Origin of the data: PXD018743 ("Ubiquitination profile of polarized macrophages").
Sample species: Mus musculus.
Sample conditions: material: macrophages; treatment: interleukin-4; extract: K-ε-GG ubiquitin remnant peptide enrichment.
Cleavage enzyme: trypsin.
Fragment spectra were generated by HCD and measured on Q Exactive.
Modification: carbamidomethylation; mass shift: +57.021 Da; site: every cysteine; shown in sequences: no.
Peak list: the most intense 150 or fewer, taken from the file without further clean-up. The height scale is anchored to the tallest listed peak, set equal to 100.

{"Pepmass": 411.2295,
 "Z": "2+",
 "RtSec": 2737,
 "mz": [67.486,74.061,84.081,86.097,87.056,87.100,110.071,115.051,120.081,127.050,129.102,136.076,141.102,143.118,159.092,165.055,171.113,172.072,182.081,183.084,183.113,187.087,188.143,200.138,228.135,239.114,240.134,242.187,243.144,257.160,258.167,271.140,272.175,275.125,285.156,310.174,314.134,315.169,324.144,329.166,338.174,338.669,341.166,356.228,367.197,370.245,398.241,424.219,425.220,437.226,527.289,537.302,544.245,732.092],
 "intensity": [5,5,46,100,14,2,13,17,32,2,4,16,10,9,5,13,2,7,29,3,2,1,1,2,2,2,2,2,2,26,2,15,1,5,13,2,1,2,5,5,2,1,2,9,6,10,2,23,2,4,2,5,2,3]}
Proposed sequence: GGGLLK[GG]Y (confidence 50%); or GGGIIK[GG]Y (confidence 50%)
Peak labels under the best match: 182.081 = y1, 424.219 = y2, 537.302 = y3, 115.051 = b2, 172.072 = b3, 285.156 = b4, 398.241 = b5, 87.056 = a2, 257.160 = a4, 370.245 = a5, 143.118 = internal GL-CO, 171.113 = internal GL, 228.135 = internal GGL, 356.228 = internal LK[GG], 86.097 = imm L/I, 136.076 = imm Y, 87.100 = imm L/I M+1, 183.084 = y1 M+1, 258.167 = a4 M+1, 425.220 = y2 M+1